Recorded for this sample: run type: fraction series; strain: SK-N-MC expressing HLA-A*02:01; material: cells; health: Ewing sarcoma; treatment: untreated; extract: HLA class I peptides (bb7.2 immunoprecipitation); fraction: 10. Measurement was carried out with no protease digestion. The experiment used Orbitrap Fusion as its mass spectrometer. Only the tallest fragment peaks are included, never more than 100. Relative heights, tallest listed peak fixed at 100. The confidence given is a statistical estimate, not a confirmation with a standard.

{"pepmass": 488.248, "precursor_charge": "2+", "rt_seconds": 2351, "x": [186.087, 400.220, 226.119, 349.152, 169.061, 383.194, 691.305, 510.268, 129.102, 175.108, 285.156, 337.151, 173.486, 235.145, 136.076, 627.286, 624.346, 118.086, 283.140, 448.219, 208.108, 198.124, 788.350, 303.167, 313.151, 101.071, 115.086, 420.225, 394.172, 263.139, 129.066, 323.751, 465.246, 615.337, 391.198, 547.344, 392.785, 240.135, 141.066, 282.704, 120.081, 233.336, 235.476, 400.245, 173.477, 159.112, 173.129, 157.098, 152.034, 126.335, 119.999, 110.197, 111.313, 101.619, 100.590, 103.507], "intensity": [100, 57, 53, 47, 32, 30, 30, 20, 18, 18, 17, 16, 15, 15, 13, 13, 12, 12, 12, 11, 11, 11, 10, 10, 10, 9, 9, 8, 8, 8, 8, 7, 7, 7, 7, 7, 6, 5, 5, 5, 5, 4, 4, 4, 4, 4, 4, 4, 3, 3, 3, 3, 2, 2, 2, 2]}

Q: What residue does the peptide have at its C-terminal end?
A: Valine, i.e. V.

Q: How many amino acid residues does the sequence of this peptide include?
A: Its length is 9 residues.

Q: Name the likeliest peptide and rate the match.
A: GQYVQPQGV [99%]

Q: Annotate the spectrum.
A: imm(Q) (101.071); y1 (118.086); imm(Y) (136.076); y2-H2O (157.098); b2-NH3 (169.061); y2 (175.108); b2 (186.087); internal QP-CO (198.124); internal QP (226.119); internal YV-CO (235.145); internal YV (263.139); internal PQG (283.140); y3-H2O (285.156); y3 (303.167); b3 (349.152); y4-NH3 (383.194); internal QYV (391.198); y4 (400.220); a4 (420.225); b4 (448.219)